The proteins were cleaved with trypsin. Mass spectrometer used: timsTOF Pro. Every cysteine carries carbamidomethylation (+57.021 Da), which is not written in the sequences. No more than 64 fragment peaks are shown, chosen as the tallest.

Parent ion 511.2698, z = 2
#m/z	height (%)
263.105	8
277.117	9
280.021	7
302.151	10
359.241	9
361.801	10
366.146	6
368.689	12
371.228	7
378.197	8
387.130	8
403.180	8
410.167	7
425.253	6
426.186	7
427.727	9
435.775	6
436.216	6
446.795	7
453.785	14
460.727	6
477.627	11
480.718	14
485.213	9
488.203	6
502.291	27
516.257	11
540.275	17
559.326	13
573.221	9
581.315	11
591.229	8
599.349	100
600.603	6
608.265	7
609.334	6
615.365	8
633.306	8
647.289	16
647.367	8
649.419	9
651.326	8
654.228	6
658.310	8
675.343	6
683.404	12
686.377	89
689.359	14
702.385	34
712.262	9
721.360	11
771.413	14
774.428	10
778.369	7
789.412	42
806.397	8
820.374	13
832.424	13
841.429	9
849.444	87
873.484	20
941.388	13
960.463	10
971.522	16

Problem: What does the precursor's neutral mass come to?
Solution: Taking the proton mass 1.00728 off the m/z and then multiplying by 2 gives 1020.525 Da.

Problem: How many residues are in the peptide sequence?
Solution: Length: 9 residues.

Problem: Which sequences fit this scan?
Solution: ATYSPNQLK - high, 99%

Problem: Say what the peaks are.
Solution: 371.23 (y3-NH3), 502.29 (y4), 599.35 (y5), 686.38 (y6), 832.42 (y7-NH3), 849.44 (y7)

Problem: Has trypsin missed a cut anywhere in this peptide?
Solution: There are none.

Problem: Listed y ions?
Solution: y4, y5, y6 and y7.

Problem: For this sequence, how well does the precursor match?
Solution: From the calculated m/z, 511.2693, an error of +1.0 ppm follows.

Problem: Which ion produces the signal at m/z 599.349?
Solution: m/z 599.349 is labelled y5, which refers to the last 5 residues (PNQLK), charge 1+.